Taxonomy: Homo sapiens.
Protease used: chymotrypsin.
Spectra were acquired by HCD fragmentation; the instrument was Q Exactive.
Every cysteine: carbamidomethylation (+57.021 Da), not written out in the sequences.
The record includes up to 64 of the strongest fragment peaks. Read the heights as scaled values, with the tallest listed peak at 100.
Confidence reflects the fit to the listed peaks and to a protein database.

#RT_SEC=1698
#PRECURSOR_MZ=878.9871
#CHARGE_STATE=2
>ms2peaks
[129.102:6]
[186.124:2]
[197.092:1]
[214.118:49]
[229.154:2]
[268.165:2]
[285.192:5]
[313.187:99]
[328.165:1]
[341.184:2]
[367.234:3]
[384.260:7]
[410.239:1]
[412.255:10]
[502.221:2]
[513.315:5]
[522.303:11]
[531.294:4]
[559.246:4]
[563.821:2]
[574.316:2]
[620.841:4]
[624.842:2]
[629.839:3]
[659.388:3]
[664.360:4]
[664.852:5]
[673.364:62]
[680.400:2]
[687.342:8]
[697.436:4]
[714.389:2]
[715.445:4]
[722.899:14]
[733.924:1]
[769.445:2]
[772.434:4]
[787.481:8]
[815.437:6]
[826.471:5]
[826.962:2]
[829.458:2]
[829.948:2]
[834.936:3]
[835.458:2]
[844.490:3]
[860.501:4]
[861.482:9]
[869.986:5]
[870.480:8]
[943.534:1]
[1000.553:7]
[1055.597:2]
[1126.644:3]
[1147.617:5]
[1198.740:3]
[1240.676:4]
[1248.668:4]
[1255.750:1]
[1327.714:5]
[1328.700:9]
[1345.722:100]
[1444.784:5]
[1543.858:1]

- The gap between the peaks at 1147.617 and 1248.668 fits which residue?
  The residue matching the gap of 101.051 is threonine (T), residue mass 101.048.

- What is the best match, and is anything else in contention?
    VNVVPTFGKKKGPNANS - very high

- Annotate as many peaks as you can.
  186.124 a2, 197.092 b2-NH3, 214.118 b2, 285.192 a3, 313.187 b3, 384.260 a4, 410.239 internal-NVVP, 412.255 b4, 502.221 y5, 531.294 internal-PTFGK, 559.246 y6, 574.316 y11(2+), 624.842 y12(2+), 659.388 internal-PTFGKK, 664.360 y13-H2O(2+), 664.852 y13-NH3(2+), 673.364 y13(2+), 687.342 y7, 714.389 y14-NH3(2+), 722.899 y14(2+), 733.924 b14(2+), 769.445 b15(2+), 772.434 y15(2+), 815.437 y8, 826.471 b16(2+), 829.458 y16(2+), 869.986 precursor-H2O(2+), 870.480 precursor-NH3(2+), 943.534 y9, 1000.553 y10, 1147.617 y11, 1198.740 b11, 1248.668 y12, 1255.750 b12, 1327.714 y13-H2O, 1328.700 y13-NH3, 1345.722 y13, 1444.784 y14, 1543.858 y15

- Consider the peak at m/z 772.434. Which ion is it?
  The signal at m/z 772.434 corresponds to y15(2+), namely the last 15 residues (VVPTFGKKKGPNANS), charge 2+.

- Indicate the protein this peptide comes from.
  Ubiquitin-like FUBI-ribosomal protein eS30 fusion protein (FAU, P62861), residues 117 to 133.

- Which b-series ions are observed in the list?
  b2, b3, b4, b11, b12, b14, b15 and b16.